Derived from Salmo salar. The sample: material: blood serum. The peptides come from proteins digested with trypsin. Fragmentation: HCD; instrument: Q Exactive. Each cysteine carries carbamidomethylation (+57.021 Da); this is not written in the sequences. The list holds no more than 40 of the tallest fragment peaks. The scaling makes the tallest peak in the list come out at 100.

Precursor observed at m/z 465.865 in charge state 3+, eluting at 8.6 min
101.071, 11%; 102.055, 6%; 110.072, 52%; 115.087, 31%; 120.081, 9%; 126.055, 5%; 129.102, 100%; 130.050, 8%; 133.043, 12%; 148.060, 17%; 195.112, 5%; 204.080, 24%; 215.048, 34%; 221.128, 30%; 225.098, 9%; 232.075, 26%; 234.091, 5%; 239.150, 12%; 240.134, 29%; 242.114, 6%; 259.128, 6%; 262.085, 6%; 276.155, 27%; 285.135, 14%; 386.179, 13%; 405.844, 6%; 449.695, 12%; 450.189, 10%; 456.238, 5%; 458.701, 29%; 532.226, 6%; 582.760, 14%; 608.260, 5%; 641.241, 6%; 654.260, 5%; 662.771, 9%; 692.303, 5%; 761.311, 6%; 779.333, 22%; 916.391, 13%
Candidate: ACTFHSCQQKE (confidence 99%)
PTMs: only the fixed ones; Calculated mass: 1394.5707 Da; Matched intensity: 56%; Bonds covered: 7 of 10; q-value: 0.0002; Measured neutral mass: 1394.573 Da; Residues whose order the peaks leave open: T3-F4, C7-Q9
Annotation: imm. Q 101.071 | imm. E 102.055 | imm. H 110.072 | imm. F 120.081 | y1-H2O+ 130.050 | imm. C(cam) 133.043 | y1+ 148.060 | a2+ 204.080 | HS internal 225.098 | b2+ 232.075 | CT-CO internal 234.091 | y2-NH3+ 259.128 | CT internal 262.085 | y2+ 276.155 | FH internal 285.135 | TFH internal 386.179 | y7-H2O++ 449.695 | y7-NH3++ 450.189 | y7++ 458.701 | y9++ 582.760 | y10-NH3++ 654.260 | y10++ 662.771 | y5+ 692.303 | y6+ 779.333 | y7+ 916.391